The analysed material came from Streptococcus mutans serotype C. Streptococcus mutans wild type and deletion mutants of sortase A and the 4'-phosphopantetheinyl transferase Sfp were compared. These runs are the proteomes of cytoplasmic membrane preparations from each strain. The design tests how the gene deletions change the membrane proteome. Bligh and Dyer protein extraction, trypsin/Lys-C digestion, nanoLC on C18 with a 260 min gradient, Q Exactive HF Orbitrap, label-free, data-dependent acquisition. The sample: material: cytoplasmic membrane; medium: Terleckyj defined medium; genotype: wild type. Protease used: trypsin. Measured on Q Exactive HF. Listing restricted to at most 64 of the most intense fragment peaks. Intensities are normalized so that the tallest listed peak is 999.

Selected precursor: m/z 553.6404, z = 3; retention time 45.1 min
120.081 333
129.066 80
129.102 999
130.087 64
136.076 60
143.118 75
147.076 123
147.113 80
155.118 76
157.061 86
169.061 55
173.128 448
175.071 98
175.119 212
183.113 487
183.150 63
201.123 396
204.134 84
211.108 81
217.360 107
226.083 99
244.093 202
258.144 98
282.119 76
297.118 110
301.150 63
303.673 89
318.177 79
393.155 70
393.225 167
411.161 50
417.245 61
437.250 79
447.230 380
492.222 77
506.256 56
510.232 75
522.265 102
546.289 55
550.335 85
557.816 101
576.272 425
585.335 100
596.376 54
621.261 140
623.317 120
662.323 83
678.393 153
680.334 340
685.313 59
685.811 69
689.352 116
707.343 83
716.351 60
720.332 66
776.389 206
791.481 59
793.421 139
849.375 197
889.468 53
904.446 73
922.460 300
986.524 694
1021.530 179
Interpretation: SSSIGIKPISIEGSQR
Probability: 0.99
Elemental formula: C70H123N21O25
Calculated monoisotopic mass: 1657.8999 Da
Mass error: -0.3 ppm
Share of listed intensity explained: 28%
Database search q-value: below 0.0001
From protein: Isocitrate dehydrogenase [NADP] (icd, Q59940)
Location: 182-197
Neutral mass: 1657.899 Da
Order not shown by the fragments: S3-I6, G13-Q15
Fragment matches: y9 at 986.524, y5 at 576.272, y4 at 447.230, y1 at 175.119, y7 at 776.389, b3-18 at 244.093, a2 at 147.076, y6 at 689.352, y10^2 at 557.816, SIG internal at 258.144, b2 at 175.071, b2-18 at 157.061, y8 at 889.468
Probably mixed in: EVEGSHVEIGTEFAR [z=3] - y3 at 393.225, y4 at 522.265, y5 at 623.317, y6 at 680.334, y7 at 793.421, y8 at 922.460, y9 at 1021.530